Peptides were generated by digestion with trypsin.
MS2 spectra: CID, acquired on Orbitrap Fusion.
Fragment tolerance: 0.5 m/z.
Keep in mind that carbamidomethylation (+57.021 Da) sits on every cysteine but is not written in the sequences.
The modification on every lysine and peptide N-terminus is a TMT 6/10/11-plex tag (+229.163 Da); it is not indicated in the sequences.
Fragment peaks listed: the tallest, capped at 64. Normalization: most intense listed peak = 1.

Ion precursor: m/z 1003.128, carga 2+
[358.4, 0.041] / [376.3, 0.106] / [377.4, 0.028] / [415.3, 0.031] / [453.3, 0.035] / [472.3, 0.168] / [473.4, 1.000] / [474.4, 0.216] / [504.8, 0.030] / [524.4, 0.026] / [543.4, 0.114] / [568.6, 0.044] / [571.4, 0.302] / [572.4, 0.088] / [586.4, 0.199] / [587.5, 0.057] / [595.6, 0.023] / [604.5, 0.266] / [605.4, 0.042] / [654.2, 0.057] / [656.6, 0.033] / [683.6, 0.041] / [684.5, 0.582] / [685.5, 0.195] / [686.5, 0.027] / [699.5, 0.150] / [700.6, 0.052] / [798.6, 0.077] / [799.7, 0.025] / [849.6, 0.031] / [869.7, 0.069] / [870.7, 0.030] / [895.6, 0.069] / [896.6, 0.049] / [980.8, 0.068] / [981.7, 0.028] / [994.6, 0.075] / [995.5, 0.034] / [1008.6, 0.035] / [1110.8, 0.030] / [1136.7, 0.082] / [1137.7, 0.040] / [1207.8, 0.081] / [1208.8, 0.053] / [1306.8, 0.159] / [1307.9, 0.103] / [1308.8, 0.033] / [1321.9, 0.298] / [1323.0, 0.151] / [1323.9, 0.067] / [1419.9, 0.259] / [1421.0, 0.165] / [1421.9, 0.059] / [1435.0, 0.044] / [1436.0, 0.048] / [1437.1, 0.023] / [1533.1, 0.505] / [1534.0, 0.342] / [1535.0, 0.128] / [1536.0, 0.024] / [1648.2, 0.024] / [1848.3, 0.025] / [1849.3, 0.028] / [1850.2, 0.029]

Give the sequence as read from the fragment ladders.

The precursor sits at m/z 1003.128 with charge 2+, so the neutral mass is 2004.241 Da.

Starting from water plus a proton (19.018), the y series reads from the C-terminus:
y1 376.3: +357.3 = K(+229.16)
y2 473.4: +97.1 = P
y3 586.4: +113.0 = L/I
y4 699.5: +113.1 = L/I
y5 798.6: +99.1 = V
y6 869.7: +71.1 = A
y8 1110.8: +241.1 = a gap, perhaps L/I + Q
y10 1321.9: +211.1 = a gap, perhaps N + P
y11 1435.0: +113.1 = L/I
y12 1534.0: +99.0 = V
Remaining mass between the last y ion and MH+: 471.2 = a gap, perhaps E + L/I, or N + Q, after taking off the terminal +229.16

b-ion series, N-terminus onward, starting at 1.007 (a proton):
b2 415.3: +414.3 = a gap, perhaps A + N, or G + Q, after taking off the terminal +229.16
b3 472.3: +57.0 = G
b4 571.4: +99.1 = V
b5 684.5: +113.1 = L/I
b7 895.6: +211.1 = a gap, perhaps N + P
b8 1008.6: +113.0 = L/I
b9 1136.7: +128.1 = Q
b10 1207.8: +71.1 = A
b11 1306.8: +99.0 = V
b12 1419.9: +113.1 = L/I
b13 1533.1: +113.2 = L/I
Beyond the last b ion, up to the whole peptide (MH+, less water): 454.1 = a gap, perhaps K(+229.16) + P

Reading, N- to C-terminus: [414.3]GVL[211.1]LQAVLLPK (unresolved stretches are given as masses). Each L may be isoleucine.

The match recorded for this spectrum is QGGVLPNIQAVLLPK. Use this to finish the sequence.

[TMT6plex]-QG accounts for the 414.3 gap (calc. 414.243).
PN accounts for the 211.1 gap (calc. 211.096).
Whole peptide: calculated 2004.250 Da, measured 2004.241.

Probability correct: 99%
Annotated peaks: 376.3 y1, 377.4 y1 M+1, 415.3 b2, 472.3 b3, 473.4 y2, 474.4 y2 M+1, 543.4 a4, 571.4 b4, 572.4 b4 M+1, 586.4 y3, 587.5 y3 M+1, 656.6 a5, 684.5 b5, 685.5 b5 M+1, 699.5 y4, 700.6 y4 M+1, 798.6 y5, 799.7 y5 M+1, 869.7 y6, 870.7 y6 M+1, 895.6 b7, 896.6 b7 M+1, 1008.6 b8, 1110.8 y8, 1136.7 b9, 1137.7 b9 M+1, 1207.8 b10, 1208.8 b10 M+1, 1306.8 b11, 1307.9 b11 M+1, 1321.9 y10, 1323.0 y10 M+1, 1419.9 b12, 1421.0 b12 M+1, 1435.0 y11, 1436.0 y11 M+1, 1533.1 b13, 1534.0 y12, 1535.0 y12 M+1